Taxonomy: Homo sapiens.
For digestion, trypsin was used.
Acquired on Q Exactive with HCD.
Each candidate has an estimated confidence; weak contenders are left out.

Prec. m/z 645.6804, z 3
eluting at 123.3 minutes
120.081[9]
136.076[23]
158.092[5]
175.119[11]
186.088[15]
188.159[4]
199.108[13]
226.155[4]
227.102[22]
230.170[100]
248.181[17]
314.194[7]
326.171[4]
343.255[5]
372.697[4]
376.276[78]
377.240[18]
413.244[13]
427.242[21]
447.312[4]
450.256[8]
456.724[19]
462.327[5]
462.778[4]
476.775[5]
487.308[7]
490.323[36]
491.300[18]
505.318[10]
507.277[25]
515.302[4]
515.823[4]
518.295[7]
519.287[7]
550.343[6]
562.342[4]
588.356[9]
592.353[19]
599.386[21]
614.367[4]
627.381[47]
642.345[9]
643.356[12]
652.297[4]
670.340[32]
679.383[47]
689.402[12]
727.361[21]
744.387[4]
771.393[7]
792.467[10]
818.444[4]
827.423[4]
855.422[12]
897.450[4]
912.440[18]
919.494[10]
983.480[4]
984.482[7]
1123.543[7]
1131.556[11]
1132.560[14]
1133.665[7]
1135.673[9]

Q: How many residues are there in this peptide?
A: A total of 12 residues.

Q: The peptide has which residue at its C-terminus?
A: Lysine, written K.

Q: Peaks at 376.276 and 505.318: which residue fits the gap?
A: With a residue mass of 129.043, glutamate (E) matches the gap of 129.042.

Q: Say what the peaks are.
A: {"376.276": "y1 +K(+229.16)", "505.318": "y2 +E", "377.240": "b1 +(+229.16)-F", "490.323": "b2 +L", "627.381": "b3 +H", "314.194": "b3^2", "427.242": "b5^2 +PE", "476.775": "b6^2 +V", "642.345": "b9^2 +TET", "487.308": "y2-H2O", "588.356": "y3-CH4SO", "689.402": "y4-CH4SO", "818.444": "y5-CH4SO", "919.494": "y6-CH4SO", "518.295": "b7-H2O^2", "462.327": "a2", "599.386": "a3", "326.171": "internal PEV", "120.081": "immonium F", "230.170": "intact tag"}

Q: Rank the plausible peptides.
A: (+229.16)-FLHPEVTETM(+15.99)EK(+229.16)
Estimated confidence: 99%

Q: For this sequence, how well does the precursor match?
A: Theoretical m/z 645.6814; mass error -1.6 ppm.

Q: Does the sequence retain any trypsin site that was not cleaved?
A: Missed sites: 0.

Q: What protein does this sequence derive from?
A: Ubiquitin-like protein 4A (UBL4A, P11441), residues 142 to 153.